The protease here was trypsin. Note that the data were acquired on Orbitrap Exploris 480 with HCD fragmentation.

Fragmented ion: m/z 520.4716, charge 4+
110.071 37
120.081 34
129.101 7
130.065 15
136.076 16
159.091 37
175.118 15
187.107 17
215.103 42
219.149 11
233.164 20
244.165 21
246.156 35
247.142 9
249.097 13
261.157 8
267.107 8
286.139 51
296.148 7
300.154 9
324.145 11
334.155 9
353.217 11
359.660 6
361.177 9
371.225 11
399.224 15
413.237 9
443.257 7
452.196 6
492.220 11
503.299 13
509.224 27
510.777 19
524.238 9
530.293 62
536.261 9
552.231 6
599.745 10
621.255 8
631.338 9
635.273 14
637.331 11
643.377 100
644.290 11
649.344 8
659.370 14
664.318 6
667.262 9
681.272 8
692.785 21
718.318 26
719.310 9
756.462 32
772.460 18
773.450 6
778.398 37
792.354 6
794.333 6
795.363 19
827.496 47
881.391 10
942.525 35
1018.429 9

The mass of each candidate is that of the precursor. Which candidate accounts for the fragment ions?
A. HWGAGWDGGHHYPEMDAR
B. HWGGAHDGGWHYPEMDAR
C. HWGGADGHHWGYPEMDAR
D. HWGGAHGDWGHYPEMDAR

HWGAGWDGGHHYPEMDAR, option A.

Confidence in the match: high, 99%
Interpreted peaks: 110.071 [imm H]; 136.076 [imm Y]; 159.091 [imm W]; 175.118 [y1]; 246.156 [y2]; 296.148 [a2]; 324.145 [b2]; 359.660 [y6 2+]; 361.177 [y3]; 452.196 [b4]; 492.220 [y4]; 509.224 [b5]; 599.745 [b11 2+]; 621.255 [y5]; 635.273 [y11 2+]; 681.272 [b12 2+]; 692.785 [y12 2+]; 718.318 [y6]; 794.333 [b14 2+]; 881.391 [y7]; 1018.429 [y8]
Probable second peptide in the scan: VDALLSAQPK/2 at m/z 521.30, with 215.103 [b2]; 244.165 [y2]; 286.139 [b3]; 399.224 [b4]; 443.257 [y4]; 530.293 [y5]; 643.377 [y6]; 756.462 [y7]; 827.496 [y8]; 942.525 [y9]